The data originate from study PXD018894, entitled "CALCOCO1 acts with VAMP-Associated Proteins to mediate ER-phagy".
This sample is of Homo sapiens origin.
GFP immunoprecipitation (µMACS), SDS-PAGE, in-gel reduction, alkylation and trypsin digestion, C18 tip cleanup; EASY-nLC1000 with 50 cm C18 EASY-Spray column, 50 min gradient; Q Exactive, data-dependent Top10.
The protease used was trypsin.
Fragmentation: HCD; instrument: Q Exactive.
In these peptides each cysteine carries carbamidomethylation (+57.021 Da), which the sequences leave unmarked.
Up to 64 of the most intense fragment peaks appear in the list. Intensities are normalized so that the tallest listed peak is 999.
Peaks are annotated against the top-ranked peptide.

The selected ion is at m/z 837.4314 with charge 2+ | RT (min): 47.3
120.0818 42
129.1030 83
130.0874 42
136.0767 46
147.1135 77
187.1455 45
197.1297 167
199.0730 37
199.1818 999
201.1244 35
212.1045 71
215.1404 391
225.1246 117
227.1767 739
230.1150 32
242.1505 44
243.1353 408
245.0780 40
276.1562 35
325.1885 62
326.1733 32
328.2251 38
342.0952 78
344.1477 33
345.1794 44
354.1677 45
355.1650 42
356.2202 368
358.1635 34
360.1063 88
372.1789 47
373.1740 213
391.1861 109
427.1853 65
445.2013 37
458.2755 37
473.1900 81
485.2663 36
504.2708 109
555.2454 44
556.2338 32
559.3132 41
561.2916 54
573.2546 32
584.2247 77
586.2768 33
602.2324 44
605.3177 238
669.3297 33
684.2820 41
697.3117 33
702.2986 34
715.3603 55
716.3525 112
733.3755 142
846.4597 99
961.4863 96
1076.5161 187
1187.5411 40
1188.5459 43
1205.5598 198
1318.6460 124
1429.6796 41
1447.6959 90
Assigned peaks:
* 129.1030 = y1-H2O
* 130.0874 = y1-NH3
* 147.1135 = y1
* 187.1455 = int(TI-CO)
* 197.1297 = int(TI-H2O)
* 199.1818 = a2
* 212.1045 = int(QT-H2O)
* 215.1404 = int(TI)
* 225.1246 = int(LE-H2O)
* 227.1767 = b2
* 230.1150 = int(QT)
* 242.1505 = int(IQ)
* 243.1353 = int(LE)
* 245.0780 = int(ED)
* 276.1562 = y2
* 328.2251 = a3
* 342.0952 = int(EDD-H2O)
* 344.1477 = int(DDI)
* 354.1677 = int(ELE-H2O)
* 356.2202 = b3
* 358.1635 = int(LED)
* 360.1063 = int(EDD)
* 372.1789 = int(ELE)
* 373.1740 = y3-H2O
* 391.1861 = y3
* 473.1900 = int(LEDD)
* 485.2663 = int(LELE)
* 504.2708 = y4
* 605.3177 = y5
* 715.3603 = y6-H2O
* 716.3525 = y6-NH3
* 733.3755 = y6
* 846.4597 = y7
* 961.4863 = y8
* 1076.5161 = y9
* 1187.5411 = y10-H2O
* 1188.5459 = y10-H2O iso1
* 1205.5598 = y10
* 1318.6460 = y11
* 1429.6796 = y12-H2O
* 1447.6959 = y12
Proposed sequence: ILELEDDIQTIS(+27.99)EK (confidence 0.90)
Mods: formylation on S12
Calculated mass: 1672.8407 Da
Bonds covered: 12 of 13
Taxon: Homo sapiens
Order taken from the database: none